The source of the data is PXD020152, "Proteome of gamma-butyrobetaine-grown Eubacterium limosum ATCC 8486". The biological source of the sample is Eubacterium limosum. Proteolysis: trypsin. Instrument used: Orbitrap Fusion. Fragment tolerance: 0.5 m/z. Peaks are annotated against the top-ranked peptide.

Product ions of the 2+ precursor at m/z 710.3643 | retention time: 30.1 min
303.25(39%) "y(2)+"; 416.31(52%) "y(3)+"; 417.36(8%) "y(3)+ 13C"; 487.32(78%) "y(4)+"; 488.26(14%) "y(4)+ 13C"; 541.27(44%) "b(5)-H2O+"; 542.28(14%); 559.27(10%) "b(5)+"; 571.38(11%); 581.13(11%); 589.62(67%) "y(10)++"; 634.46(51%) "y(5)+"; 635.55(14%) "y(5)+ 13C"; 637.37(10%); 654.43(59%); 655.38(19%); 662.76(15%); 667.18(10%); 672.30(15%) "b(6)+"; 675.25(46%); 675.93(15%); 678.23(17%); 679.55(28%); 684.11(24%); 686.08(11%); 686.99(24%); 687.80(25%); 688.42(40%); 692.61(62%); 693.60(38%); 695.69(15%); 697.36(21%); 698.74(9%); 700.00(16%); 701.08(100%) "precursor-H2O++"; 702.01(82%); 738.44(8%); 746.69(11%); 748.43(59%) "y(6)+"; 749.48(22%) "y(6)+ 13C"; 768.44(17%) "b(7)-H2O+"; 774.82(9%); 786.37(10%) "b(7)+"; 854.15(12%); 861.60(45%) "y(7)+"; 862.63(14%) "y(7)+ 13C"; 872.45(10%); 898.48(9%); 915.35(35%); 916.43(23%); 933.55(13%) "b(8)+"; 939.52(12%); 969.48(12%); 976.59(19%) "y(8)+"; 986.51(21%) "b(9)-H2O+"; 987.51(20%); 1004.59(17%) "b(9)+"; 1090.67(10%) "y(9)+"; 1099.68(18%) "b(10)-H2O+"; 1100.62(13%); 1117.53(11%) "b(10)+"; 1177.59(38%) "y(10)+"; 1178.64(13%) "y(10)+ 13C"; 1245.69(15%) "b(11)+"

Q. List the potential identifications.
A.
- EISNDLNFALQR, near certain

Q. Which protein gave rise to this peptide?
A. Cobalamin-binding protein (B2M23_02130, A0AAC9W139), residues 33 to 44 (shared; other genes: 1).

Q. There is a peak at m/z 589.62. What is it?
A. m/z 589.62 is assigned as y(10)++, that is, the last 10 residues (SNDLNFALQR), charge 2+.

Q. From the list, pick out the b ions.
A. b5, b6, b7, b8, b9, b10 and b11.